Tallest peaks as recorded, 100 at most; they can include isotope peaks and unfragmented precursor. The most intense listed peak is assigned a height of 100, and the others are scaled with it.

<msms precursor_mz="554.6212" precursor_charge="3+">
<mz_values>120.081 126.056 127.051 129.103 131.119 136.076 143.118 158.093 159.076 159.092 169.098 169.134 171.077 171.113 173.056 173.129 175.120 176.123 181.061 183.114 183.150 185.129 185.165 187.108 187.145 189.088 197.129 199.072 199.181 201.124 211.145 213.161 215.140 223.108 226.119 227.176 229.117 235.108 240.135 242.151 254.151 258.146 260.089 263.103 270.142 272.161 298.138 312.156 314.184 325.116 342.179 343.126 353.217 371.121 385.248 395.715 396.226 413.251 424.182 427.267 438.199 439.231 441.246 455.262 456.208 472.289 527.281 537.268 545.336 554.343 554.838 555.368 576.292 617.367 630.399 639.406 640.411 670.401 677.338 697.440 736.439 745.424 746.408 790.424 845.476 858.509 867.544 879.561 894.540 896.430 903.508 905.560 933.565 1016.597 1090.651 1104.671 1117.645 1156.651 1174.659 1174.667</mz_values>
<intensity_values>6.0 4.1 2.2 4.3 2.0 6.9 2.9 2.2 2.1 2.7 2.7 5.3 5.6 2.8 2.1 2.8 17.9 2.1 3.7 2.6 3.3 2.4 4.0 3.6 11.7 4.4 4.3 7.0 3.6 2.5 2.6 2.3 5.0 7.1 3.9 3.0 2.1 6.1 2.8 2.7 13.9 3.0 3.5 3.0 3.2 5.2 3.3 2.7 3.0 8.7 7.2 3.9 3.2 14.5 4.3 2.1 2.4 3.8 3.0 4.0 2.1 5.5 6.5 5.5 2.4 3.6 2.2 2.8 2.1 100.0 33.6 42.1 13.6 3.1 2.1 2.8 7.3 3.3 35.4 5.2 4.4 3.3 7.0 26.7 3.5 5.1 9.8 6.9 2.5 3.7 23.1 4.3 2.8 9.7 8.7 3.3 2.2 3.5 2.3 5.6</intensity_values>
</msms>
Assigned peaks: 175.12 = y1, 439.23 = y3, 576.29 = y4, 677.34 = y5, 790.42 = y6, 395.72 = y6(2+), 903.51 = y7, 1016.60 = y8, 1117.65 = y9, 1174.66 = y10, 158.09 = y1-17, 1156.65 = y10-18, 199.07 = b2-18, 371.12 = b4-18, 189.09 = a2, 240.14 = int. VGT-18, 254.15 = int. GTL-18, 258.15 = int. VGT, 260.09 = int. SGD, 272.16 = int. GTL, 385.25 = int. GTLL, 136.08 = Y immonium, 176.12 = y1 iso1
Interpretation: ESGDVGTLLITHYTR
Chance of being right: 0.99
Chemical formula: C72H116N20O25; Calculated monoisotopic mass: 1660.8420 Da; Precursor error: -0.2 ppm; From protein: ABC transporter domain-containing protein (SRIMR7_31535, A0ABY3Z8R0); Protein positions: 195-209; Taxon: Streptomyces rimosus

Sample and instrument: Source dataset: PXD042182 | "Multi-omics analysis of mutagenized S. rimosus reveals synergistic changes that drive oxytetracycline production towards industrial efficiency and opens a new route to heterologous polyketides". Organism(s): Streptomyces rimosus subsp. rimosus. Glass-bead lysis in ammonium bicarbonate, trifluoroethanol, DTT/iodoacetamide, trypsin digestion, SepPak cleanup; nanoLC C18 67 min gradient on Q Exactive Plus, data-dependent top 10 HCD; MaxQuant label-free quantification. The sample: material: cells. Proteins were proteolysed with trypsin. These are deconvoluted peaks, so an ion of higher charge, the precursor included, can appear at its 1+ m/z.